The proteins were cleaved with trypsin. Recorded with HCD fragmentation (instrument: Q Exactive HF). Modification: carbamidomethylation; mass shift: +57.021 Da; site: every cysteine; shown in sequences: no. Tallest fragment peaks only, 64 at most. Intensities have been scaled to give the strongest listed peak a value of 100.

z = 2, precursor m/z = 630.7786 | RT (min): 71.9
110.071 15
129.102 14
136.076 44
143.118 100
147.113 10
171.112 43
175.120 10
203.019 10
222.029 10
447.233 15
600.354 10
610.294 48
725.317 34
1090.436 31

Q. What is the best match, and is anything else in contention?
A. GISDYDYGQSR
Chance of being right: 99%

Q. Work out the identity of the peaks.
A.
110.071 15 ?
129.102 14 ?
136.076 44 imm(Y)
143.118 100 a(2)
147.113 10 ?
171.112 43 b(2)
175.120 10 y(1)
203.019 10 ?
222.029 10 ?
447.233 15 y(4)
600.354 10 ?
610.294 48 y(5)
725.317 34 y(6)
1090.436 31 y(9)

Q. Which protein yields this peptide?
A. Winged helix-turn-helix domain-containing protein (CELE_H14E04.2, H2L0A6), residues 544 to 554.

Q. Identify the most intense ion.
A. The signal at m/z 143.118 is annotated a(2): the first 2 residues (GI), charge 1+, minus CO.

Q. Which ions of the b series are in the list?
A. b2.

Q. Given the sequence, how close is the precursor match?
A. Computed m/z 630.7782, giving +0.6 ppm error.